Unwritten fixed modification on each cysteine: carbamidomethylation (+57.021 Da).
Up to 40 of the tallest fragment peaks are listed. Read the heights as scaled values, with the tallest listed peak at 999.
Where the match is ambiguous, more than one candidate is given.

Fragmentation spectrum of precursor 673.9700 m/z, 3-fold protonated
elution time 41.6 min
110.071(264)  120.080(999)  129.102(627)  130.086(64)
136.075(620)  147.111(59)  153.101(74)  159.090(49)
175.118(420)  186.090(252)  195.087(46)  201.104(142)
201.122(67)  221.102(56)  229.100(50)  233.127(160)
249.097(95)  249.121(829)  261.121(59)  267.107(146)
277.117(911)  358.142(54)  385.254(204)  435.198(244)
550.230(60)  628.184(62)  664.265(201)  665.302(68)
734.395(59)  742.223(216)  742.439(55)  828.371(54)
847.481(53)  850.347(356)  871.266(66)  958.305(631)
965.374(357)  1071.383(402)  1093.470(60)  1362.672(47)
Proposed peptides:
1) YPMEHGIVKDWNDMER - 99%
Formula: C88H130N24O27S2
Matched intensity: 35%
Bond coverage: 11 of 15
Source protein: Alpha-centractin (ACTR1A, P61163)
Protein's organism: Homo sapiens
Observed mass: 2018.888 Da
Fragment annotation: imm. H at 110.071 | imm. Y at 136.075 | imm. W at 159.090 | y1+ at 175.118 | a2+ at 233.127 | b2+ at 261.121 | y4-NH3++ at 267.107 | b6++ at 358.142 | y3+ at 435.198 | y4+ at 550.230 | y5+ at 664.265 | int PMEHGI at 665.302 | b7+ at 828.371 | y6+ at 850.347 | y7+ at 965.374 | y8+ at 1093.470 | y11+ at 1362.672

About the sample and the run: The sample was prepared from Homo sapiens. The digest was prepared with trypsin. How were the ions fragmented? By HCD.